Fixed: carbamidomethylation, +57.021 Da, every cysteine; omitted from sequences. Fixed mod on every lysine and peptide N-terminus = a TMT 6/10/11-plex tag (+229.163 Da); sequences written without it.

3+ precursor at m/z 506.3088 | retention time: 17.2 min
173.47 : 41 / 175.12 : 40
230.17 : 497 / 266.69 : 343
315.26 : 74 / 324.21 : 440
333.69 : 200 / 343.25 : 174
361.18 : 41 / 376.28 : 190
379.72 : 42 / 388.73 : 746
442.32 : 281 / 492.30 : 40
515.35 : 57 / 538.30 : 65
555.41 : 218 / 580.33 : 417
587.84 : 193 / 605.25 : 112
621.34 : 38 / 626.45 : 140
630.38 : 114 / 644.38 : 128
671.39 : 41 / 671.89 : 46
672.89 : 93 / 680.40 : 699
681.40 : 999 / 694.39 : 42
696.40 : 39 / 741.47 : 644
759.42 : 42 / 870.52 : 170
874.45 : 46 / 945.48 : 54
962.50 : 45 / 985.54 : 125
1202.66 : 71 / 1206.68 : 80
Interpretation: LVIADEDRK
Probability correct: 99%
Other contenders: -
Mods: only the fixed ones
Molecular formula: C61[13C]8H119N15[15N]2O20
Calculated monoisotopic mass: 1515.9026 Da
Precursor mass error: +1.3 ppm
Bonds covered: 8 of 8
Observed mass: 1515.905 Da
Ions assigned:
230.17	intact tag
266.69	y2^2+
315.26	a1
324.21	y3^2+
343.25	b1
376.28	y1
379.72	y4-18^2+
388.73	y4^2+
442.32	b2
515.35	y2-17
538.30	y7^2+
555.41	b3
587.84	y8^2+
626.45	b4
630.38	y3-17
741.47	b5
759.42	y4-17
870.52	b6
874.45	y5-17
945.48	y6-17
985.54	b7

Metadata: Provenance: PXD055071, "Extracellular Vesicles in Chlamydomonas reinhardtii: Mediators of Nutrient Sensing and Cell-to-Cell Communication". Sample from Chlamydomonas reinhardtii. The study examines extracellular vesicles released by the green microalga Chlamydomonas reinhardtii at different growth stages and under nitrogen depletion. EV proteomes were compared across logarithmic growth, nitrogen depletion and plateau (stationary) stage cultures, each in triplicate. Recorded for this sample: material: extracellular vesicles from culture medium. Protease: trypsin. Mass spectrometer Orbitrap Fusion, fragmentation HCD.